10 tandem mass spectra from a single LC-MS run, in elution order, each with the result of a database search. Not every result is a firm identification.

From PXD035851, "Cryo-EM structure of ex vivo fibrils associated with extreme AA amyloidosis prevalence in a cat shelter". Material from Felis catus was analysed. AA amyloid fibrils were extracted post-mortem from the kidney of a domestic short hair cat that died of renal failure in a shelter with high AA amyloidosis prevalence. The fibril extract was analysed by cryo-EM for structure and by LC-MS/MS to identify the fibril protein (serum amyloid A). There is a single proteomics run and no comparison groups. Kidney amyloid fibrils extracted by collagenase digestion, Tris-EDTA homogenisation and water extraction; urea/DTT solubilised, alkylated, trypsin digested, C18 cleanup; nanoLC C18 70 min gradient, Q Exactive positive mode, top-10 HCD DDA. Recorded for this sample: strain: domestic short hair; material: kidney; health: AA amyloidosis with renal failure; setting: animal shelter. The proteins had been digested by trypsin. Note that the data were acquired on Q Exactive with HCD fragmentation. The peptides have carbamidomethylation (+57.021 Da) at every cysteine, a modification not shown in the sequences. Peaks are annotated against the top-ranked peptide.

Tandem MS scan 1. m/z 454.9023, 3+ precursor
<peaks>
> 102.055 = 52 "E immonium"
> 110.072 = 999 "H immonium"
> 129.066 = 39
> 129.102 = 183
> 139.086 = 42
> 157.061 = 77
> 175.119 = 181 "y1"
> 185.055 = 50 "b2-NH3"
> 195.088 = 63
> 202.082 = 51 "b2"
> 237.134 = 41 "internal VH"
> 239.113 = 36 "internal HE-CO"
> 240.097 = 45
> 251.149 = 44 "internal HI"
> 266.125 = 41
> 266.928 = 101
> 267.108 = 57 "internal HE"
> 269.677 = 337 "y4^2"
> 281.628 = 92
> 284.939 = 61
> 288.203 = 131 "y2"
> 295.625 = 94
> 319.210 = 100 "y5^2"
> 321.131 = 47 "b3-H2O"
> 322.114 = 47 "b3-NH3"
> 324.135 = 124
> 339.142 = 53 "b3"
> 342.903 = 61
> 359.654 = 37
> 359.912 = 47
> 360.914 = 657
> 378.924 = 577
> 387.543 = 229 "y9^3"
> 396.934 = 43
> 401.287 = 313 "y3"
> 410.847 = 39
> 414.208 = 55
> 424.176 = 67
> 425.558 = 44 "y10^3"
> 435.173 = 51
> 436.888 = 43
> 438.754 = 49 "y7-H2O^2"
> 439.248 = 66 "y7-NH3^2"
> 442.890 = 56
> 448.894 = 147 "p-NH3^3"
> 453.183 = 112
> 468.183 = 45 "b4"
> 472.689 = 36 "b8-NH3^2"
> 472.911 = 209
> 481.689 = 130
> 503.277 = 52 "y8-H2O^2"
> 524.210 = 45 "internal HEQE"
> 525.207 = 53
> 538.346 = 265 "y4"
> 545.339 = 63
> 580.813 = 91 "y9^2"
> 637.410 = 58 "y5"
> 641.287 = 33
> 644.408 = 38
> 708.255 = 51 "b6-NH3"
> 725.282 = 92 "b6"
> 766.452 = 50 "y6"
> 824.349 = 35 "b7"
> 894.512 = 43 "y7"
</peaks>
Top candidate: SNHEQEVHILR isolated at M+1 - almost certain
Share of listed intensity explained: 54% | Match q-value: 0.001

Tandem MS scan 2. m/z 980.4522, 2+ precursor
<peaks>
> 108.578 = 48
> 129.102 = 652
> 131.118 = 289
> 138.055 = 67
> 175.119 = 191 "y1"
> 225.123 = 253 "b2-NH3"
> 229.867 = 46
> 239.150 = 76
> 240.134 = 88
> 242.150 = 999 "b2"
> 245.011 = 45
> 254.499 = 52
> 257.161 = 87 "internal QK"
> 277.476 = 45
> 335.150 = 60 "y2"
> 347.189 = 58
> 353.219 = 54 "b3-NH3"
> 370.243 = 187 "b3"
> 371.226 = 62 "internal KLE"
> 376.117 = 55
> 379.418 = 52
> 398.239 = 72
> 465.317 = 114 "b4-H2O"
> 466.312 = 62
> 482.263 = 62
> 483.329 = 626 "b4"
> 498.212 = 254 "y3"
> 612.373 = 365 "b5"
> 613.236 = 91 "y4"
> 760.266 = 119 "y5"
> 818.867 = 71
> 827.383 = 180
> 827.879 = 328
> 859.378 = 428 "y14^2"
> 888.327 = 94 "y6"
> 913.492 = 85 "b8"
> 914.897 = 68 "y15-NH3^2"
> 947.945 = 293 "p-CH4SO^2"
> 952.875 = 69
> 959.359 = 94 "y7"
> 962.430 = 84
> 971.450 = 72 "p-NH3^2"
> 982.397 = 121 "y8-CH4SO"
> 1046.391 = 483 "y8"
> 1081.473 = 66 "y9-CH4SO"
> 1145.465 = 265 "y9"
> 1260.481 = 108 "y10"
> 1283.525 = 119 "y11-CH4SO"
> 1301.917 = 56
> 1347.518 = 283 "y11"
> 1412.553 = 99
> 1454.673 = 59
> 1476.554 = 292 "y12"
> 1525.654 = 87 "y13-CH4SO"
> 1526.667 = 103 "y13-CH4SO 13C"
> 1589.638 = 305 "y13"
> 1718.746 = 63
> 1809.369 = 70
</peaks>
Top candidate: IQKLESDVSAQM(+15.99)DYCR isolated at M+1 - almost certain
Share of listed intensity explained: 71% | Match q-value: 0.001

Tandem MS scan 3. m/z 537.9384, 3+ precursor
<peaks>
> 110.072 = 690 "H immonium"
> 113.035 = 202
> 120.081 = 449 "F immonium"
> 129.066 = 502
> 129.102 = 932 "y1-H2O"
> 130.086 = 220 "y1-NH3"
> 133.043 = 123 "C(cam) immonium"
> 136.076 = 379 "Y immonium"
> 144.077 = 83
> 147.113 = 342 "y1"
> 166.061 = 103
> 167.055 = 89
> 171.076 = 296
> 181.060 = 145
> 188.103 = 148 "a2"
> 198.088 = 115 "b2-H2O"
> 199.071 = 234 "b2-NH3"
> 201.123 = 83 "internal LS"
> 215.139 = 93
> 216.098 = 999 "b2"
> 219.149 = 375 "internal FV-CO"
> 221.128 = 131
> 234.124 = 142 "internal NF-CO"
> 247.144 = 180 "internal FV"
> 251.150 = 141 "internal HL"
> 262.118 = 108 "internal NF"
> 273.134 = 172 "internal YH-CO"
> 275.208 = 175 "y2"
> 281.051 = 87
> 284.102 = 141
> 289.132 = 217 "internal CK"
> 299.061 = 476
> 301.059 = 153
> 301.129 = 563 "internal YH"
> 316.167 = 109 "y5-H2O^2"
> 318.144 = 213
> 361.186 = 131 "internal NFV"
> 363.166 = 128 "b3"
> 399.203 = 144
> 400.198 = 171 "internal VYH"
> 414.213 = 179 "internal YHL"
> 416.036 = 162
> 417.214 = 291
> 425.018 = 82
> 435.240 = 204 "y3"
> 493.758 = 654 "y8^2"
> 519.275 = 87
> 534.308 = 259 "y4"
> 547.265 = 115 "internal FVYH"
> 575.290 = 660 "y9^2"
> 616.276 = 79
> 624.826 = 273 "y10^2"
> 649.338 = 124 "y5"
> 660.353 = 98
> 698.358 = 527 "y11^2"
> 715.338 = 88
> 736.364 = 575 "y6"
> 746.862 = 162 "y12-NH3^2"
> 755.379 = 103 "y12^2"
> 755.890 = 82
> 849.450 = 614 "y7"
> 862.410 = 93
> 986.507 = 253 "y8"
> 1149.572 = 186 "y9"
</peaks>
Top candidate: TNFVYHLSDVCKK isolated at M+1 - almost certain
Share of listed intensity explained: 76% | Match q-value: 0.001

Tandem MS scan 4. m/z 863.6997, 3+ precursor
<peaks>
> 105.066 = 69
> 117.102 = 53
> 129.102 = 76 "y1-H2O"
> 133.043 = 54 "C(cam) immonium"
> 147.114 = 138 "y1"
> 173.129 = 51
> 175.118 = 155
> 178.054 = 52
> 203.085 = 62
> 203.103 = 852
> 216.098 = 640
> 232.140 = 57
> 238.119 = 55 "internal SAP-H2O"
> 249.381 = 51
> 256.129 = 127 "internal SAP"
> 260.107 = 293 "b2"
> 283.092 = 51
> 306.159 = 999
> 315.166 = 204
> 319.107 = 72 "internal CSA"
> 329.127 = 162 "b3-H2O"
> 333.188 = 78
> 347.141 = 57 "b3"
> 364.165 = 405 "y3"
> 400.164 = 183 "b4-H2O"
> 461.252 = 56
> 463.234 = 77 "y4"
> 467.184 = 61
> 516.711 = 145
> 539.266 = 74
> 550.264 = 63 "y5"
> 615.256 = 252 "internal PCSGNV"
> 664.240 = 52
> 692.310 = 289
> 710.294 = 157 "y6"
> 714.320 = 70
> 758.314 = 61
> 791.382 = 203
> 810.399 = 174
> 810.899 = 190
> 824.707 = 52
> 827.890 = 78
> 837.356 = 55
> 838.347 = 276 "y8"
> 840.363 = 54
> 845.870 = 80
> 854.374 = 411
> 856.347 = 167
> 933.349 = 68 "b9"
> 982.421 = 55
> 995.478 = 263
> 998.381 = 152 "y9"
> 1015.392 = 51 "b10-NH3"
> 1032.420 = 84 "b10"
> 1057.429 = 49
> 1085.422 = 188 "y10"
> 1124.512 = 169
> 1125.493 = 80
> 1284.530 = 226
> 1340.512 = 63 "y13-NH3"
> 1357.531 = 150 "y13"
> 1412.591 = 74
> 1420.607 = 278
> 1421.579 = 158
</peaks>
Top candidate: VCSAPCSGNVVVGTNSCGACSVGCK isolated at M+2 - almost certain
Share of listed intensity explained: 31% | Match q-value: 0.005

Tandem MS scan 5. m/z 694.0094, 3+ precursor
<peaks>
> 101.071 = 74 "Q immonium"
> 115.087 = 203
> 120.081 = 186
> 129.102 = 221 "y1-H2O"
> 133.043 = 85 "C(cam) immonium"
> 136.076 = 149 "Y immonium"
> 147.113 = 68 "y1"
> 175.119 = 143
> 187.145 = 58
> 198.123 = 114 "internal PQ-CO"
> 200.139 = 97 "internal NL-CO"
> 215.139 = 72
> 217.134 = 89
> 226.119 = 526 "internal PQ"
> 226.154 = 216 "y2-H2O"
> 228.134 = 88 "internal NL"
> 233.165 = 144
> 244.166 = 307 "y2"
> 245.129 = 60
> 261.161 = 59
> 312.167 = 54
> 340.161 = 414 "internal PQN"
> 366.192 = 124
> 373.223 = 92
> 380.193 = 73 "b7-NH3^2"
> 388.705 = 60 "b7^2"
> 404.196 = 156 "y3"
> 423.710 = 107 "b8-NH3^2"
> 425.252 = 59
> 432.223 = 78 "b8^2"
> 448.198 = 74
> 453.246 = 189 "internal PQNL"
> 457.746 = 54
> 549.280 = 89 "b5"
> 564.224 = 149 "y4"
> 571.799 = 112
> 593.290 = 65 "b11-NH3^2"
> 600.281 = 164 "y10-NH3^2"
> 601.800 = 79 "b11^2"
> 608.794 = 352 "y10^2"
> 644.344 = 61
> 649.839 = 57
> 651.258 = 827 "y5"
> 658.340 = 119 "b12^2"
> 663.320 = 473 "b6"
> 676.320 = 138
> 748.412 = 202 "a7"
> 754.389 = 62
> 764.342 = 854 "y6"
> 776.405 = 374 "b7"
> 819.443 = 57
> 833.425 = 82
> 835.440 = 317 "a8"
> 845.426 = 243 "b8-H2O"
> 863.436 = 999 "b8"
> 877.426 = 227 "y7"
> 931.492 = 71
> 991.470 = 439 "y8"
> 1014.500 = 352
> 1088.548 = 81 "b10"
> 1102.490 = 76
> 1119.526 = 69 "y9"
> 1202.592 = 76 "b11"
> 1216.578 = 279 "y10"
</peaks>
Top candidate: GRYTANLSPQNLISCCPK isolated at M+1 - almost certain
Share of listed intensity explained: 79% | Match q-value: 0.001

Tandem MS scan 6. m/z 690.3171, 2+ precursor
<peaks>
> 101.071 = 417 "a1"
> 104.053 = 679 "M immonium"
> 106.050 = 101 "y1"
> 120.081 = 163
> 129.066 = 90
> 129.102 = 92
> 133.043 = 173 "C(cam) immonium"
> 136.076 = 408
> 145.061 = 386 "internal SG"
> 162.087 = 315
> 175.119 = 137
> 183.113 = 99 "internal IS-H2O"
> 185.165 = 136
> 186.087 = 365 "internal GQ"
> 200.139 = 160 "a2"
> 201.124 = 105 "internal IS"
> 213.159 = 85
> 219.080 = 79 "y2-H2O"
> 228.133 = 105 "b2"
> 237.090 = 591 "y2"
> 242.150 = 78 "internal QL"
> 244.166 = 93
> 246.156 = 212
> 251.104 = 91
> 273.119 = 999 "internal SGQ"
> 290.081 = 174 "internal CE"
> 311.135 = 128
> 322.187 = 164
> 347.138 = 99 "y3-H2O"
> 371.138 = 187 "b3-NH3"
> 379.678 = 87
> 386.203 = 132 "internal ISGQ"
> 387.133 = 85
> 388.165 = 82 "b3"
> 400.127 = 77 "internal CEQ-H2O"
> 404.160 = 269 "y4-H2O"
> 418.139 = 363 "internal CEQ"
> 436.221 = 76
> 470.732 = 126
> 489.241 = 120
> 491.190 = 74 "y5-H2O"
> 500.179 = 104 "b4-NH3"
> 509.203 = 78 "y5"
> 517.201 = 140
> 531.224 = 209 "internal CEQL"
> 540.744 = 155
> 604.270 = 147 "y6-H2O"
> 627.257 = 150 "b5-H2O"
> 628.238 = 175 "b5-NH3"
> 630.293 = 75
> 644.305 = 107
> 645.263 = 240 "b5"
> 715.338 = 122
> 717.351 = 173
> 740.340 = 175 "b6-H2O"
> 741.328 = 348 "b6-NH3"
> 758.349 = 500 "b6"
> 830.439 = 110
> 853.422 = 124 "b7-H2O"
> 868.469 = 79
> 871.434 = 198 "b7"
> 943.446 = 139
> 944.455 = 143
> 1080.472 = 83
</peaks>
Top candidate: QVCEQLISGQMS - almost certain
Share of listed intensity explained: 68% | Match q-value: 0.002

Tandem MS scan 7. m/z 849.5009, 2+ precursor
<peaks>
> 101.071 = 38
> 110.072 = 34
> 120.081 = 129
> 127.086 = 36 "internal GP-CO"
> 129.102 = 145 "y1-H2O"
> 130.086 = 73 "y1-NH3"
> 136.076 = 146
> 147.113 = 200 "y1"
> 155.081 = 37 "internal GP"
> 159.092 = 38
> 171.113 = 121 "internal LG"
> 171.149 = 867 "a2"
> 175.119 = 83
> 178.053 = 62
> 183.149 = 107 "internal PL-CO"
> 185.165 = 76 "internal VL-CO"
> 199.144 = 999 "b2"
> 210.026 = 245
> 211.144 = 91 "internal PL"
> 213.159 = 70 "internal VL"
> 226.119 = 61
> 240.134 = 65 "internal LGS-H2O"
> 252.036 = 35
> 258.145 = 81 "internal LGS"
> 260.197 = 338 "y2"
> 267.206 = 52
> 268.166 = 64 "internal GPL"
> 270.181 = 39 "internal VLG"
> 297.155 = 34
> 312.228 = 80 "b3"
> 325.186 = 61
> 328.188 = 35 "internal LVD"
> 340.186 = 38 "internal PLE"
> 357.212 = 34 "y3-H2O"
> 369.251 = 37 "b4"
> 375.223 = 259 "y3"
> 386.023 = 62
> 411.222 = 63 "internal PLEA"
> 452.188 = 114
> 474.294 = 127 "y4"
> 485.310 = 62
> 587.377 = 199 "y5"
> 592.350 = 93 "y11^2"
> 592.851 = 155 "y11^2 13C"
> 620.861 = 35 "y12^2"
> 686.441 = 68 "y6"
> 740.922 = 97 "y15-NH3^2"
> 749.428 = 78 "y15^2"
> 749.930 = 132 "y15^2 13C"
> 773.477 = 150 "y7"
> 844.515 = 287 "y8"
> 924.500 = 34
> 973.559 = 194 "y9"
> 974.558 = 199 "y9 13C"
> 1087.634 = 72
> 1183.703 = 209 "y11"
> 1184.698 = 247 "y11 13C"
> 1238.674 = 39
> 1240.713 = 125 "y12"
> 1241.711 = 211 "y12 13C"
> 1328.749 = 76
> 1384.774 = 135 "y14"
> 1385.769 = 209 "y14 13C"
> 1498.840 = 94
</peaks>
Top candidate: VVLGSGPLEASVLVDIK isolated at M+2 - almost certain
Share of listed intensity explained: 81% | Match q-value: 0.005

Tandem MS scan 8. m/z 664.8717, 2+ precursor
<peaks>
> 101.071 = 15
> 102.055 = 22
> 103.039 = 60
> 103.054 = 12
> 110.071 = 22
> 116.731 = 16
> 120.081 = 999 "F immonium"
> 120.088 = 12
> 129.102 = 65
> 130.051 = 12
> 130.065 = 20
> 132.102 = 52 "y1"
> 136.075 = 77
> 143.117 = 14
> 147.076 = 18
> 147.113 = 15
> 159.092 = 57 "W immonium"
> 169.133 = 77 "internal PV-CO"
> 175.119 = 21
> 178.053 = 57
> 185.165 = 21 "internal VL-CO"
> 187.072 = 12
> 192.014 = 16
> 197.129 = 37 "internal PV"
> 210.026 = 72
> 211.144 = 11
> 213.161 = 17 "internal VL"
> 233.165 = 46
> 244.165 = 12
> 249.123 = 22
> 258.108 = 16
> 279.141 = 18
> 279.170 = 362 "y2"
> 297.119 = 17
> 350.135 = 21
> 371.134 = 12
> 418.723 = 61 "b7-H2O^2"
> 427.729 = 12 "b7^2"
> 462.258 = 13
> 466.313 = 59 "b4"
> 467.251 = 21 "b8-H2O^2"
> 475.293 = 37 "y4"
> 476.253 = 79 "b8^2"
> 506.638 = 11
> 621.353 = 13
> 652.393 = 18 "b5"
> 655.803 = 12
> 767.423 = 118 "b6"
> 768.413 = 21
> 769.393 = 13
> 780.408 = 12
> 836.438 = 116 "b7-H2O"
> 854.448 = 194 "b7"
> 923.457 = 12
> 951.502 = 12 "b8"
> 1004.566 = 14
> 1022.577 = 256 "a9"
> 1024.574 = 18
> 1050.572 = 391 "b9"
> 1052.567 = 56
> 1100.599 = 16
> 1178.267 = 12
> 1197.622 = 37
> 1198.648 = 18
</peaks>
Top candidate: RPVLWDSPVFL - almost certain
Share of listed intensity explained: 75% | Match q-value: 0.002

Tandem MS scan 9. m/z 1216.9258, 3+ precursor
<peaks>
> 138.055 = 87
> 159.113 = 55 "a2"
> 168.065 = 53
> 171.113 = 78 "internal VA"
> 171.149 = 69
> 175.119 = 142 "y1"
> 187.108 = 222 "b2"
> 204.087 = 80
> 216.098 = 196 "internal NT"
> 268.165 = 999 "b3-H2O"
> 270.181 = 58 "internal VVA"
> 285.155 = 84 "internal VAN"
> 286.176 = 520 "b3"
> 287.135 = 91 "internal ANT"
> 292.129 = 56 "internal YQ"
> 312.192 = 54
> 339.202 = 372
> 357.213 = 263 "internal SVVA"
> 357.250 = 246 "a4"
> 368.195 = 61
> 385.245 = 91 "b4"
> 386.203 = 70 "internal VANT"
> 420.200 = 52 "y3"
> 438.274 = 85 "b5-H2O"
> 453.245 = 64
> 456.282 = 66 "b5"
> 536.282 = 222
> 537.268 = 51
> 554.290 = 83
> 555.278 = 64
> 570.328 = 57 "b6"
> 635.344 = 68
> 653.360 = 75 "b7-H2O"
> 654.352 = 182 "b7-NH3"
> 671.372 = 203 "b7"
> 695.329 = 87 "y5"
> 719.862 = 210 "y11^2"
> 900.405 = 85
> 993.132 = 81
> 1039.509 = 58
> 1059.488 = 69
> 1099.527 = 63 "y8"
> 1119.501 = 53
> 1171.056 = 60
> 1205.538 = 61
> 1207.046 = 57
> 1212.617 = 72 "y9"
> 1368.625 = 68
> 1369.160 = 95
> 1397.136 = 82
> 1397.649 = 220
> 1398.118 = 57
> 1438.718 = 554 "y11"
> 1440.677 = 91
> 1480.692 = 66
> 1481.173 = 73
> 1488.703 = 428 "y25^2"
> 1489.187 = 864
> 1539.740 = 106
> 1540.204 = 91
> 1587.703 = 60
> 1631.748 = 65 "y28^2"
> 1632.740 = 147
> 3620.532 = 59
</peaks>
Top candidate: VSVVANTPSGPVEAFDFAEYQPELFEKFQNMR isolated at M+2 - more likely than not or VSVVANTPSGPVEAFDFAEYQ(+0.98)PELFEKFQNMR isolated at M+1 - less likely

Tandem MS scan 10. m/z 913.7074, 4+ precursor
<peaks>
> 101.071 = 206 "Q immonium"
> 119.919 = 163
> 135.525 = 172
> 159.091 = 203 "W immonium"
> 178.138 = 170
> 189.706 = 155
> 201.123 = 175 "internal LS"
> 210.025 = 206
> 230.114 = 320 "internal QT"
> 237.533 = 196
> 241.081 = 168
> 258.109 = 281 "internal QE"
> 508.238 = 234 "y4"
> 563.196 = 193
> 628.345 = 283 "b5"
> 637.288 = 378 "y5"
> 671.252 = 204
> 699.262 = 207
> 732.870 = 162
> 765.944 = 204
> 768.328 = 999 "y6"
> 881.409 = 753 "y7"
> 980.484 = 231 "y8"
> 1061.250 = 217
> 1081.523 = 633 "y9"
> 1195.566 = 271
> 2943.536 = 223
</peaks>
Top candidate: WVQTLSDQVQEEVLNTQVTQELTVLMEETMK isolated at M+2 - about even